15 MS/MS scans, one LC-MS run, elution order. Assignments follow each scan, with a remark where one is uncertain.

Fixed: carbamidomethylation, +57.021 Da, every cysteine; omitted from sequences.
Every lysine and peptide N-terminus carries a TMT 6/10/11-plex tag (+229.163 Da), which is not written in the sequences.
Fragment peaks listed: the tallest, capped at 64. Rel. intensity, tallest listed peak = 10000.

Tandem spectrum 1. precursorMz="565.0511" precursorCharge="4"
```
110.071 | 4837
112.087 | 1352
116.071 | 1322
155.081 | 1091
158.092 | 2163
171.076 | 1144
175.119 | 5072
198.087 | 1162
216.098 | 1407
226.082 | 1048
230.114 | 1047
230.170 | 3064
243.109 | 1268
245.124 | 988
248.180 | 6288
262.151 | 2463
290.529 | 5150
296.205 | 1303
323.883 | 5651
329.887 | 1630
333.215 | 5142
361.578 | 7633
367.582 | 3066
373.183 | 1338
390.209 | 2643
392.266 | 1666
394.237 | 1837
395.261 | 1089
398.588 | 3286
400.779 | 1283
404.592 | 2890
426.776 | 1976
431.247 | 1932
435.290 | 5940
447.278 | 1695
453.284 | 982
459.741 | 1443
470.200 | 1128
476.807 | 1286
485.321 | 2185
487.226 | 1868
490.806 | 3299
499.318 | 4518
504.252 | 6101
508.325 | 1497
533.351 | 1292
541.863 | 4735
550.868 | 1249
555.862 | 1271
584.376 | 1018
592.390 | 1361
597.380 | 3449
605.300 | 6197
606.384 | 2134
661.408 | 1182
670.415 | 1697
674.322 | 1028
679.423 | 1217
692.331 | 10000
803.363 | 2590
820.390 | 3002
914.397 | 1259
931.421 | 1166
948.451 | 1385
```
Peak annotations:
imm R-NH3	112.087
y1-NH3	158.092
y1	175.119
internal QS-H2O	198.087
internal QS	216.098
internal TQ	230.114
cleaved tag	230.170
internal NQ	243.109
y2-NH3	245.124
y2	262.151
y3-NH3	373.183
y3	390.209
b3-NH3^2+	392.266
b3^2+	400.779
b4-H3PO4^2+	435.290
y4-NH3	487.226
b5-H3PO4^2+	499.318
y4	504.252
b6-H3PO4^2+	555.862
y5	605.300
b7-H3PO4^2+	606.384
b8-H3PO4^2+	670.415
y6-H2O	674.322
y6	692.331
y7-NH3	803.363
y7	820.390
y8-NH3	931.421
y8	948.451
Match: RKGS[+79.9663]QITQQSTNQSR, probability 99%
Explained intensity: 46%
Source protein: Cyclin-dependent kinase 9 (CDK9, P50750)

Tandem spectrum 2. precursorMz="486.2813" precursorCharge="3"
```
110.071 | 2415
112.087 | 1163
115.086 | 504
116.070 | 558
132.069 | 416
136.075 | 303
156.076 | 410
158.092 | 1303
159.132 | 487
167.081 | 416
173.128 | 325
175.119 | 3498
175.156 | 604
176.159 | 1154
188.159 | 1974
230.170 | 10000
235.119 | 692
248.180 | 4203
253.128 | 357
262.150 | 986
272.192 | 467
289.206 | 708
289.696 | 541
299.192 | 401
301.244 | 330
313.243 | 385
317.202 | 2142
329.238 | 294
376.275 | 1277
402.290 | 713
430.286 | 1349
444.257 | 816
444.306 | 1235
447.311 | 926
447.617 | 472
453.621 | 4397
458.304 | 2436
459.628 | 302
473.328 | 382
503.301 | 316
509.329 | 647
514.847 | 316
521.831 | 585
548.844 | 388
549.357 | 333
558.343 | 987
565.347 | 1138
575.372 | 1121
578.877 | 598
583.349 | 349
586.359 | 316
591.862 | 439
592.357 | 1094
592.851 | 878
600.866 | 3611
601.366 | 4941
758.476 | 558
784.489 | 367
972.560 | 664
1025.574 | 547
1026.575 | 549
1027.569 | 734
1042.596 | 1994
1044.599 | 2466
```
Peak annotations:
imm R-NH3	112.087
y1-NH3	158.092
y1	175.119
cleaved tag	230.170
y2	262.150
a1	289.206
b1	317.202
a2	402.290
b2	430.286
y4-H3PO4	444.257
parent-H3PO4^3+	453.621
b4^2+	458.304
b5^2+	514.847
y7-H3PO4^2+	521.831
b6-H3PO4^2+	549.357
b3	558.343
Match: SLQKLS[+79.9663]SR, probability 98%
Explained intensity: 41%

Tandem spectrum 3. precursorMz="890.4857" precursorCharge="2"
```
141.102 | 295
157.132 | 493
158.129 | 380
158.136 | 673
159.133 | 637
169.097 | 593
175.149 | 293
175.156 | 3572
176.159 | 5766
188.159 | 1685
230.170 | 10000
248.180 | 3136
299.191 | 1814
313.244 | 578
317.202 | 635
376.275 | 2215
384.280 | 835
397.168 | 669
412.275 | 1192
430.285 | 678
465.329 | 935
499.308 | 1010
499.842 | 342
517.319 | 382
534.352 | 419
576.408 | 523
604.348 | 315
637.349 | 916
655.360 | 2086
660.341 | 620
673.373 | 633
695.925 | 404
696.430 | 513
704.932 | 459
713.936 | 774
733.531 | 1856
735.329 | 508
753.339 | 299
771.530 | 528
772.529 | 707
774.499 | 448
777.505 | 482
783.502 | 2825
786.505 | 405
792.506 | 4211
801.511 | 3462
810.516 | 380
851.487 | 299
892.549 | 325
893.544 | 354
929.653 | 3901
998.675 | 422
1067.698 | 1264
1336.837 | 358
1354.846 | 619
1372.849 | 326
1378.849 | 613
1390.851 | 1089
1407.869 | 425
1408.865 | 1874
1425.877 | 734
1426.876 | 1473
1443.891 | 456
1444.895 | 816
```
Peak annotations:
cleaved tag	230.170
b1	317.202
y1	376.275
b2-H2O	412.275
b2	430.285
y4^2+	465.329
b3-H2O	499.308
y5-H3PO4^2+	499.842
b3	517.319
y2	733.531
b5-H3PO4	753.339
y4	929.653
y5-H3PO4	998.675
Match: SLSS[+79.9663]S[+79.9663]PVKK, probability 85%; else SLS[+79.9663]SS[+79.9663]PVKK, probability 10%
Explained intensity: 31%
Source protein: Cdc42 effector protein 4 (CDC42EP4, Q9H3Q1)

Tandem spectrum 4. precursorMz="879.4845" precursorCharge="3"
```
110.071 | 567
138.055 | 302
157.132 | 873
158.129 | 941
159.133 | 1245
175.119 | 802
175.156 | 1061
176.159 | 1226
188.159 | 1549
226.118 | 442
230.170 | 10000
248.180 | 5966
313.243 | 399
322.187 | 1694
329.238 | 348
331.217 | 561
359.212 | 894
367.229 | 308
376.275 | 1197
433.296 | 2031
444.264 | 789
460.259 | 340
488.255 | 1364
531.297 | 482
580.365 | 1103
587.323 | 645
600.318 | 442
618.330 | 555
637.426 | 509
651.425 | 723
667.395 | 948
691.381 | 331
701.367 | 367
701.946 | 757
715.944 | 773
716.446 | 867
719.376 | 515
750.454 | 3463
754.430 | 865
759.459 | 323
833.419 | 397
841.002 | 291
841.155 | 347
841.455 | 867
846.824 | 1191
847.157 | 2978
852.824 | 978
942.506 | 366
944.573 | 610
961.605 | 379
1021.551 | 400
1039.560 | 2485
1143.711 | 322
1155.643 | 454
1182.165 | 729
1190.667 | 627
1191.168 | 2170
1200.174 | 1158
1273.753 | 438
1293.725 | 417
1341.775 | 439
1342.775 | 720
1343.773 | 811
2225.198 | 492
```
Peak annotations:
cleaved tag	230.170
a1	331.217
b1	359.212
y1	376.275
y2	433.296
a2	460.259
b2	488.255
y3	580.365
b3	587.323
b5^2+	651.425
y4	667.395
b6^2+	715.944
b6^2+ isotope	716.446
b7-H3PO4^2+	750.454
y5	754.430
y6	841.455
parent-H3PO4^3+	846.824
parent-H3PO4^3+ isotope	847.157
y7	942.506
b4	944.573
y8-H2O	1021.551
y8	1039.560
Match: EEVKKES[+79.9663]PTSSSFGK, probability 99%
Explained intensity: 51%
Source protein: Zinc finger protein 318 (ZNF318, Q5VUA4)

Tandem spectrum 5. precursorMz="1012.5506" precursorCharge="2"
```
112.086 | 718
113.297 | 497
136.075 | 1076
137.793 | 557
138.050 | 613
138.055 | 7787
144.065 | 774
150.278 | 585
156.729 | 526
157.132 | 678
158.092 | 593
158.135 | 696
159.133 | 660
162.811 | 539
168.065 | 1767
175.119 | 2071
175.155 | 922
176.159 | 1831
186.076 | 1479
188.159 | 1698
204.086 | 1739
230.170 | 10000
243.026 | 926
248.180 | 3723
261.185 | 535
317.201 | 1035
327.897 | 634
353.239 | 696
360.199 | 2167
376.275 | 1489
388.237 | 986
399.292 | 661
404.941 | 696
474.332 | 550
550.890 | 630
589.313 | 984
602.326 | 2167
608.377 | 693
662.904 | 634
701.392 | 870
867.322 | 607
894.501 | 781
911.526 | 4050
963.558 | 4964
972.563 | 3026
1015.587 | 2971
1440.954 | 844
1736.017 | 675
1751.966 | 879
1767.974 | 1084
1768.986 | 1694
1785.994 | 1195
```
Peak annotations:
imm R-NH3	112.086
y1-NH3	158.092
y1	175.119
cleaved tag	230.170
b1	317.201
y3	360.199
b2	388.237
b4	589.313
y5	602.326
b9-H3PO4^2+	662.904
y6	701.392
y8-NH3	894.501
y8	911.526
parent-H3PO4^2+	963.558
b6-H3PO4	1015.587
Match: SASNKS[+79.9663]PLVLEANR, probability 98%
Explained intensity: 43%
Source protein: Ubiquitin carboxyl-terminal hydrolase BAP1 (BAP1, Q92560)

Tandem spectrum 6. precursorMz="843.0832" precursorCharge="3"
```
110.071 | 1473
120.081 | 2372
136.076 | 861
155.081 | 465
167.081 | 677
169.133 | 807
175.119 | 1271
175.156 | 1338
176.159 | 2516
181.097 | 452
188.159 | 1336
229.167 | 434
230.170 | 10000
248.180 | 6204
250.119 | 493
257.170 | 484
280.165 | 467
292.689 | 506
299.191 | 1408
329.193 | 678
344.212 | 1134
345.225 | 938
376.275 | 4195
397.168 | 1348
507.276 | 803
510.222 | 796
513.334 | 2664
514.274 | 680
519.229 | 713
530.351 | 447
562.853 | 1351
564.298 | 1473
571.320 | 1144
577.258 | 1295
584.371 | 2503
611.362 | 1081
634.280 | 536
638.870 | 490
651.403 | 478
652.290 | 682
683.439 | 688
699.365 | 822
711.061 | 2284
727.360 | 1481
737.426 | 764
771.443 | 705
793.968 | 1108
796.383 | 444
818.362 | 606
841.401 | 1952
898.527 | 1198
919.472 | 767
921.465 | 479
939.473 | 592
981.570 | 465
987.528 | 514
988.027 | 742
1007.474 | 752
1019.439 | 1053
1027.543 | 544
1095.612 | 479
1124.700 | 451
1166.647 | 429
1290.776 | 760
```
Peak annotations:
imm H	110.071
imm F	120.081
cleaved tag	230.170
y2^2+	257.170
y3^2+	292.689
y1	376.275
b1	397.168
y2	513.334
b3-H2O	577.258
y3	584.371
b4-H2O	634.280
b4	652.290
y4	683.439
b6-H2O	818.362
y7	898.527
b8-H3PO4	939.473
y8-CH4SO	981.570
b8-H2O	1019.439
y9-CH4SO	1095.612
y10-CH4SO	1166.647
Match: S[+79.9663]PTGPSNSFLANM[+15.9949]GGTVAHK, probability 90%
Explained intensity: 42%
Source protein: Splicing factor 45 (RBM17, Q96I25)

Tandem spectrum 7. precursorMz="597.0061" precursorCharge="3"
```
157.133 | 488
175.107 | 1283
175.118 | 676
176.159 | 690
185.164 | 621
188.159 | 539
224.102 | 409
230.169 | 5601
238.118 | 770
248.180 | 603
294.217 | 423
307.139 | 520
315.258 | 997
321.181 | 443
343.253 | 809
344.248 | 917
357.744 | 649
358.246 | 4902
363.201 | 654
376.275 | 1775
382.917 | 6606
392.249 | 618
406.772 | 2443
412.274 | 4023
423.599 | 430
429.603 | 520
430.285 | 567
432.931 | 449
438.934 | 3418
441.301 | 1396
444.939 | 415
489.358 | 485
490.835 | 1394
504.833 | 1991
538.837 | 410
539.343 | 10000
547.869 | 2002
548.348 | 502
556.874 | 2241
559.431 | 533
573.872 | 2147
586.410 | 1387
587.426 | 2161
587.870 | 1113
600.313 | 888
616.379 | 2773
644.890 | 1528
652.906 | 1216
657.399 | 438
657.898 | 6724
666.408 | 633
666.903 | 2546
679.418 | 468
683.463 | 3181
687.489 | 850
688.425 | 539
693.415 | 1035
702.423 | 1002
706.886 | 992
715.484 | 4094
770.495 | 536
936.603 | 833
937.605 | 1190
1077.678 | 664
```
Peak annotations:
cleaved tag	230.169
a1	315.258
b1	343.253
y1	376.275
b2-H2O	412.274
b2	430.285
y2	489.358
Match: LSTT[+79.9663]PAHSPVLK, probability 65%; else LSTTPAHS[+79.9663]PVLK, probability 10%; else LS[+79.9663]TTPAHSPVLK, probability 10%; else LST[+79.9663]TPAHSPVLK, probability 5%
Source protein: Angiomotin-like protein 1 (AMOTL1, Q8IY63)

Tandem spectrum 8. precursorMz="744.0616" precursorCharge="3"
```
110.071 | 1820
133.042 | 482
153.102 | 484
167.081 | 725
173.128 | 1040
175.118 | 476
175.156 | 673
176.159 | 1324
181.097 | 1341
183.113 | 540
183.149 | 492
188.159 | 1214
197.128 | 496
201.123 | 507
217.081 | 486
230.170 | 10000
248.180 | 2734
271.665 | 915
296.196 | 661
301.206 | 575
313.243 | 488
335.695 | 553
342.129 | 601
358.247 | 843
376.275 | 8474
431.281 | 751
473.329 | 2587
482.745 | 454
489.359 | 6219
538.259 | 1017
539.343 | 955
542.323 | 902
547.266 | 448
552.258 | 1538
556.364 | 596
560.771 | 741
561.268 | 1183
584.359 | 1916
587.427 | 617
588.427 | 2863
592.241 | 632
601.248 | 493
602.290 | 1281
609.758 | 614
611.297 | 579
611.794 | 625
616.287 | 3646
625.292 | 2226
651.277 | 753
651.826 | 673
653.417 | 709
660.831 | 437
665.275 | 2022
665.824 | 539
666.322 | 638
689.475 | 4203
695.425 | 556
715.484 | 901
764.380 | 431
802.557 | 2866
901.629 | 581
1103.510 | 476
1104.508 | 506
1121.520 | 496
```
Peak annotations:
imm C(cam)	133.042
internal TV-CO	173.128
internal TV-H2O	183.113
internal TV	201.123
internal SE	217.081
cleaved tag	230.170
b3-H3PO4^2+	271.665
b4-H3PO4^2+	335.695
y1	376.275
y2	489.359
b3-H3PO4	542.323
b8-H3PO4^2+	552.258
y3	588.427
b8-H2O^2+	592.241
b8^2+	601.248
b9-H3PO4^2+	616.287
b9^2+	665.275
b10-H3PO4^2+	665.824
b10-H3PO4^2+ isotope	666.322
y4	689.475
y5	802.557
y6	901.629
b8-H3PO4	1103.510
b8-H3PO4 isotope	1104.508
Match: SRS[+79.9663]QGCSEQVLTVLK, probability 55%; else S[+79.9663]RSQGCSEQVLTVLK, probability 45%
Source protein: DNA-dependent protein kinase catalytic subunit (PRKDC, P78527)

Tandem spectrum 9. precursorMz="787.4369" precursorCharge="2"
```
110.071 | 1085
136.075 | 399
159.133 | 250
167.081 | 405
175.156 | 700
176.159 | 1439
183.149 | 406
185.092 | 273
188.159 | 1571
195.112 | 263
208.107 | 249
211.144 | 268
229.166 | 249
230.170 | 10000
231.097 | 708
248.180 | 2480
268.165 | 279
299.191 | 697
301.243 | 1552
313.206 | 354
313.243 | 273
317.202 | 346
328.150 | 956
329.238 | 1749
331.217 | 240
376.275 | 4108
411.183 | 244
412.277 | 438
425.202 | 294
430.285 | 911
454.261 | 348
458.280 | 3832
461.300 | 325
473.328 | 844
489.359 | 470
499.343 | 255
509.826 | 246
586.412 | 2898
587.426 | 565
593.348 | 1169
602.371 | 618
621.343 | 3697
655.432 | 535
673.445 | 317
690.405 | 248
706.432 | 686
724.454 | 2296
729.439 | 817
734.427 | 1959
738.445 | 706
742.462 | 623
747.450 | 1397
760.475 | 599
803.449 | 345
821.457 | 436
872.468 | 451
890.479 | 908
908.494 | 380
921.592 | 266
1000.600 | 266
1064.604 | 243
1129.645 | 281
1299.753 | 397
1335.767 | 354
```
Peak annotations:
imm Y	136.075
internal PL-CO	183.149
internal PL	211.144
cleaved tag	230.170
a1	301.243
b1	329.238
y1	376.275
a2	430.285
b2	458.280
y2	489.359
y3	586.412
a3	593.348
b3	621.343
y4-H3PO4	655.432
a4	706.432
b4	734.427
parent-H3PO4^2+	738.445
y5-H3PO4	742.462
b5-H2O	803.449
b5	821.457
b6-H3PO4	890.479
Match: VEYISS[+79.9663]PLK, probability 95%
Explained intensity: 60%
Source protein: Zinc finger protein 174 (ZNF174, Q15697)

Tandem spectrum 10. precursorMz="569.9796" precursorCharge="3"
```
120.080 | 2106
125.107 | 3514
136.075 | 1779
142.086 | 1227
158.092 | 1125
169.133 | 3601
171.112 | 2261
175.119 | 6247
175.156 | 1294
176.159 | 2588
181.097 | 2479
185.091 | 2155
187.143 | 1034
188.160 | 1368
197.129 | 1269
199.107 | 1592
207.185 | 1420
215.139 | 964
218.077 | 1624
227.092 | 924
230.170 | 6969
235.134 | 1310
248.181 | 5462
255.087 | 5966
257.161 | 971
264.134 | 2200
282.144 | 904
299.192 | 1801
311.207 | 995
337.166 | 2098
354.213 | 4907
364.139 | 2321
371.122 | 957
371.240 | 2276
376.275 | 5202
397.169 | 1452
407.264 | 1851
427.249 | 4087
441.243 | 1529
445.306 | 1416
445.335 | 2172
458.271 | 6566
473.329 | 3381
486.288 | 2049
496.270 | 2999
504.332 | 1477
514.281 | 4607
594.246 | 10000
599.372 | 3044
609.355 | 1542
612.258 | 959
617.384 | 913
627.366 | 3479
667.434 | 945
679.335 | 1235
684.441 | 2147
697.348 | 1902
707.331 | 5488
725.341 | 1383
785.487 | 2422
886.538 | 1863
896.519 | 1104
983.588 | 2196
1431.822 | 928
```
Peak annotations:
y1-NH3	158.092
y1	175.119
cleaved tag	230.170
y2-NH3	257.161
y3-NH3	354.213
y3	371.240
b1	397.169
b2-H3PO4	427.249
y4-NH3	441.243
y4	458.271
b3-H3PO4	514.281
b3-H2O	594.246
b3	612.258
b4-H3PO4	627.366
y6	684.441
a4	697.348
b4-H2O	707.331
b4	725.341
y7	785.487
y8	886.538
y9	983.588
Match: S[+79.9663]QSLPTTLLSPVR, probability 99%
Explained intensity: 45%
Source protein: Protein ITPRID2 (ITPRID2, P28290)

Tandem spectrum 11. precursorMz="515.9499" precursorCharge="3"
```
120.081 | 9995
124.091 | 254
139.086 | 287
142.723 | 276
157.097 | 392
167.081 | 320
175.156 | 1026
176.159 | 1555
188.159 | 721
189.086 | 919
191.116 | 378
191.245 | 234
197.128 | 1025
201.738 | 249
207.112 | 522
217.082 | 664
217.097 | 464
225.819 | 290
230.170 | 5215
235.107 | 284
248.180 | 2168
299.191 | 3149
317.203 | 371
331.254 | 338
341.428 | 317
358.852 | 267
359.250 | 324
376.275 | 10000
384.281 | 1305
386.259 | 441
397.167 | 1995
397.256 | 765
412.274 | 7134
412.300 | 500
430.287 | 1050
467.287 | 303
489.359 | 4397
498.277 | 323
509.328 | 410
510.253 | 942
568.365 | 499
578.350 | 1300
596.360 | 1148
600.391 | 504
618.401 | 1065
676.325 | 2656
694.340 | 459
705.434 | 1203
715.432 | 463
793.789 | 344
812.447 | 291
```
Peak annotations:
imm F	120.081
internal SE-CO	189.086
internal SF-CO	207.112
internal SE	217.082
internal SF-H2O	217.097
cleaved tag	230.170
internal SF	235.107
y1-NH3	359.250
y1	376.275
b1	397.167
b2-H3PO4	412.274
y2	489.359
b3-H3PO4	509.328
b2	510.253
b4-H3PO4	596.360
y3-H2O	600.391
y3	618.401
b4-H2O	676.325
b4	694.340
y4	705.434
Match: S[+79.9663]LPSFSEIK, probability 99%
Explained intensity: 70%
Source protein: Histamine H1 receptor (HRH1, P35367)

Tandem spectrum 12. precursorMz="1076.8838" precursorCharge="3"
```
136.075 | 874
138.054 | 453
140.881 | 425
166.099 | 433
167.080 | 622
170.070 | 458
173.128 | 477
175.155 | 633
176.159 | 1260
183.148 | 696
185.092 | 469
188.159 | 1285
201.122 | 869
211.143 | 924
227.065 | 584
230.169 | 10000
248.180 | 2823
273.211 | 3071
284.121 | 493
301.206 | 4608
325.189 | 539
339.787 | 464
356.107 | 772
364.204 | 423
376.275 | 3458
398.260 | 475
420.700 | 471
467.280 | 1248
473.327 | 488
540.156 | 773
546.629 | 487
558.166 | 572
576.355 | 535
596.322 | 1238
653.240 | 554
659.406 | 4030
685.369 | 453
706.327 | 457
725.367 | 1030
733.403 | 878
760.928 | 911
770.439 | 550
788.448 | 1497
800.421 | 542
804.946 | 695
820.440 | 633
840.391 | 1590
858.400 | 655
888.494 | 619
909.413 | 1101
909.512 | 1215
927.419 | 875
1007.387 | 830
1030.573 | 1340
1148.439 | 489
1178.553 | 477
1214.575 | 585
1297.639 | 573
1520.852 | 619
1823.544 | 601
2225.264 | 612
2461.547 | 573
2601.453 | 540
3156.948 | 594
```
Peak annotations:
imm Y	136.075
internal SP-H2O	167.080
internal SL-CO	173.128
internal PI-CO	183.148
internal SP	185.092
internal SL	201.122
internal PI	211.143
cleaved tag	230.169
a1	273.211
b1	301.206
y1	376.275
b2	398.260
b3-H3PO4	467.280
b4-H3PO4	596.322
y3	659.406
b5-H3PO4	725.367
internal PYKD	733.403
y8^2+	760.928
y4-H2O	770.439
y4	788.448
b6-H3PO4	840.391
y11^2+	909.512
b7-H3PO4	927.419
b7-H2O	1007.387
b10-H3PO4	1214.575
y8	1520.852
Match: APS[+79.9663]EEDSLSSVPISPYKDEPWK, probability 99%
Explained intensity: 63%
Source protein: Small ribosomal subunit protein mS40 (MRPS18B, Q9Y676)

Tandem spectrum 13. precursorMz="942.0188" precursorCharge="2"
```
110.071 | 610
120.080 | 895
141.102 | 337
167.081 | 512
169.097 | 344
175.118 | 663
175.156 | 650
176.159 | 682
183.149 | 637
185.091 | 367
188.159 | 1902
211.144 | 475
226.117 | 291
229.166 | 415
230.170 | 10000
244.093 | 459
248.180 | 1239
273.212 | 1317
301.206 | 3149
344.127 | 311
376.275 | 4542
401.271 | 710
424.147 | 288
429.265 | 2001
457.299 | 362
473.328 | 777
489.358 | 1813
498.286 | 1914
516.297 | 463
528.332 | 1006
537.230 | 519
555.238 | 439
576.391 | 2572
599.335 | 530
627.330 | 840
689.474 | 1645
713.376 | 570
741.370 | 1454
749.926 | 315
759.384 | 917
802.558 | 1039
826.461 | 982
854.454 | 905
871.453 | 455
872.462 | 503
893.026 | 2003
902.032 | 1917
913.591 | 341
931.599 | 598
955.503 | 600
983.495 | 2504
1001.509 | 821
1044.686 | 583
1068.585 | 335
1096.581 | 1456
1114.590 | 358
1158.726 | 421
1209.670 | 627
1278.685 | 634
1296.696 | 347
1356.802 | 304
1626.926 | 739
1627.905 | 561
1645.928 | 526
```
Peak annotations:
cleaved tag	230.170
internal EN	244.093
a1	273.212
b1	301.206
y1	376.275
a2	401.271
b2	429.265
y6-H2O^2+	457.299
y2	489.358
b3-H3PO4	498.286
y3	576.391
b4-H3PO4	627.330
y4	689.474
b5-H3PO4	741.370
y5	802.558
b6-H3PO4	854.454
parent-H3PO4^2+	893.026
y6-H2O	913.591
y6	931.599
b7-H3PO4	983.495
y7	1044.686
b8-H3PO4	1096.581
y8	1158.726
b9-H3PO4	1209.670
b10-H3PO4	1296.696
Match: AQS[+79.9663]ENLELLSLK, probability 99%
Explained intensity: 64%
Source protein: Hyccin (HYCC1, Q9BYI3)

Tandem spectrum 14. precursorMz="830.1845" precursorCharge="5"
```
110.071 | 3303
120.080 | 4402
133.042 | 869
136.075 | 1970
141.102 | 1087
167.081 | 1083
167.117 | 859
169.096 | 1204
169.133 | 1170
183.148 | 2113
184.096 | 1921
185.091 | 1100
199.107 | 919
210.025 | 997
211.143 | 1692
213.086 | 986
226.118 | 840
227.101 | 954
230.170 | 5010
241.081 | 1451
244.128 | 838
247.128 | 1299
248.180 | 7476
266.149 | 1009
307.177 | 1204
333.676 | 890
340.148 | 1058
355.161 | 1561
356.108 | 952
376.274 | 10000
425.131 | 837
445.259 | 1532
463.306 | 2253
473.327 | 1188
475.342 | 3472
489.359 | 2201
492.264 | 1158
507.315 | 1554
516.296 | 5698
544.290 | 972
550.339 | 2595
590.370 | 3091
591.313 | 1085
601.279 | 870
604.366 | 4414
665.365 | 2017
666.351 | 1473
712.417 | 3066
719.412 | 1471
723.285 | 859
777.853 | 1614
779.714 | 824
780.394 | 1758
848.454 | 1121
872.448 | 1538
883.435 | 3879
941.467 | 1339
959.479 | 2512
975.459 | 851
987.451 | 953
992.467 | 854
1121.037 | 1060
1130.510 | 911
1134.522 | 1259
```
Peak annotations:
imm F	120.080
imm C(cam)	133.042
internal GPA	226.118
cleaved tag	230.170
y1	376.274
b2	445.259
y2	463.306
b3	516.296
y3	550.339
y4	665.365
b5	712.417
y5	780.394
b6	872.448
b7-H2O	941.467
b7	959.479
y7	992.467
Match: SQAPVCSPLVFSDPLMGPASASSSNPSSS[+79.9663]PDDDSSK, probability 35%; else SQAPVCSPLVFSDPLMGPASASSSNPSS[+79.9663]SPDDDSSK, probability 10%; else SQAPVCSPLVFSDPLMGPASASSSNPS[+79.9663]SSPDDDSSK, probability 10%; else SQAPVCSPLVFS[+79.9663]DPLMGPASASSSNPSSSPDDDSSK, probability 5%

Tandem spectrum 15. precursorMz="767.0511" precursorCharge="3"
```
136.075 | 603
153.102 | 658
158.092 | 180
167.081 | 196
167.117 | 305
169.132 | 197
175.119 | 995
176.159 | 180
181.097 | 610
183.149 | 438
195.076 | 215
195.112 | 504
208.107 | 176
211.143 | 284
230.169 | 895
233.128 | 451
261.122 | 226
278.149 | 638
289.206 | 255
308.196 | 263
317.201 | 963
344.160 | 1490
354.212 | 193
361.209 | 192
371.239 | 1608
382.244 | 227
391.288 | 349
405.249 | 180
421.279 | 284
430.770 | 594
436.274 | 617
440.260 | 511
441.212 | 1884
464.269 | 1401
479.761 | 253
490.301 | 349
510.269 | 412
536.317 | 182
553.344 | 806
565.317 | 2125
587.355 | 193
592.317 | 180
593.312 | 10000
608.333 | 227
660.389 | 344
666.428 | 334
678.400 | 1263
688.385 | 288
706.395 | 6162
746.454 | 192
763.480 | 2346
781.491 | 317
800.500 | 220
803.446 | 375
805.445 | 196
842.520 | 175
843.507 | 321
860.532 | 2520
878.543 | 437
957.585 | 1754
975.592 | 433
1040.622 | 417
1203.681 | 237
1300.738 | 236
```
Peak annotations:
imm Y	136.075
y1-NH3	158.092
internal PP-CO	167.117
y1	175.119
internal LP-CO	183.149
internal PP	195.112
internal LP	211.143
cleaved tag	230.169
internal PY-CO	233.128
internal PY	261.122
a1	289.206
internal LPP	308.196
b1	317.201
y3-NH3	354.212
y3	371.239
y7-H3PO4^2+	382.244
internal PPPI	405.249
internal PPIL	421.279
y8-H3PO4^2+	430.770
a2	436.274
y4-H3PO4	440.260
b2	464.269
y8^2+	479.761
y5-H3PO4	553.344
a3	565.317
b3	593.312
y6-H3PO4	666.428
a4	678.400
b4-H2O	688.385
b4	706.395
y7-H3PO4	763.480
b5	803.446
y8-H3PO4	860.532
y9-H3PO4	957.585
Match: SFELPPYT[+79.9663]PPPILS[+79.9663]PVR, probability 80%; else SFELPPY[+79.9663]TPPPILS[+79.9663]PVR, probability 20%
Source protein: Mitotic deacetylase-associated SANT domain protein (MIDEAS, Q6PJG2)

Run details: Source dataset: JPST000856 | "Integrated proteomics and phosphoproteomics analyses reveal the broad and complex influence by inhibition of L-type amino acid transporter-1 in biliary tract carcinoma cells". Biological source: Homo sapiens. Sample details: strain: KKU-213; material: biliary tract cancer cells; extract: IMAC phosphopeptide enrichment. Peptides were produced with trypsin as the protease. The instrument in this experiment was Q Exactive.